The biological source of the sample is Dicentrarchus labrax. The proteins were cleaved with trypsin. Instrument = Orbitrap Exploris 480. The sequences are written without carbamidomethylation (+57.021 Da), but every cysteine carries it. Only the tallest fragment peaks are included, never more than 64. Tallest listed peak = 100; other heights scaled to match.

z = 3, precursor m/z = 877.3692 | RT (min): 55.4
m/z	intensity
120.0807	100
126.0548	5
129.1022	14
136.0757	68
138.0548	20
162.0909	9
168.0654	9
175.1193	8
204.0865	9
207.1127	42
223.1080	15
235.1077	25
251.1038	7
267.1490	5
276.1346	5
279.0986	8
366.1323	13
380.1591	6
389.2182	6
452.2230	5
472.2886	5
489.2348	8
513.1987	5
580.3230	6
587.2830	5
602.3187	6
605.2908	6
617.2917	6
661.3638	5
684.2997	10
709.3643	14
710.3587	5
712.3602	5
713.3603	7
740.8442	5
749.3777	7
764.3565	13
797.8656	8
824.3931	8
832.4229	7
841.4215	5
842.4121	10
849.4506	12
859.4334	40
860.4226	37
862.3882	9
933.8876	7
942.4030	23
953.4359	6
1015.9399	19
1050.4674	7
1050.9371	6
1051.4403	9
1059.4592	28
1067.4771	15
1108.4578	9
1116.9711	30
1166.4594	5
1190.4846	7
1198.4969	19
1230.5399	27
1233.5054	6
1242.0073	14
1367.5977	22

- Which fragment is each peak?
  175.1193 (y1 +R); 452.2230 (y3 +NY); 580.3230 (y4 +K); 709.3643 (y5 +E); 824.3931 (y6 +D); 953.4359 (y7 +E); 1067.4771 (y8 +N); 1230.5399 (y9 +Y); 1367.5977 (y10 +H); 684.2997 (y10(2+)); 740.8442 (y11(2+) +L); 797.8656 (y12(2+) +N); 862.3882 (y13(2+) +E); 942.4030 (y14(2+) +C); 1015.9399 (y15(2+) +F); 1059.4592 (y16(2+) +S); 1116.9711 (y17(2+) +D); 1198.4969 (y18(2+) +Y); 1242.0073 (y19(2+) +S); 235.1077 (b2 +FS); 513.1987 (b4 +YD); 933.8876 (y14-NH3(2+)); 1050.9371 (y16-NH3(2+)); 1108.4578 (y17-NH3(2+)); 1233.5054 (y19-NH3(2+)); 380.1591 (b3-H2O); 207.1127 (a2); 223.1080 (internal SY-CO); 251.1038 (internal SY); 279.0986 (internal YD); 366.1323 (internal SYD); 120.0807 (imm. F); 136.0757 (imm. Y); 1051.4403 (y16-NH3(2+) M+1)

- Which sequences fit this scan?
  FSYDSFCENLHYNEDEKNYR
Reliability: 0.99
Could also be: n/a

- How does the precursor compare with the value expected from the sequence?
  Compared with the calculated m/z (877.3678), the error amounts to +1.6 ppm.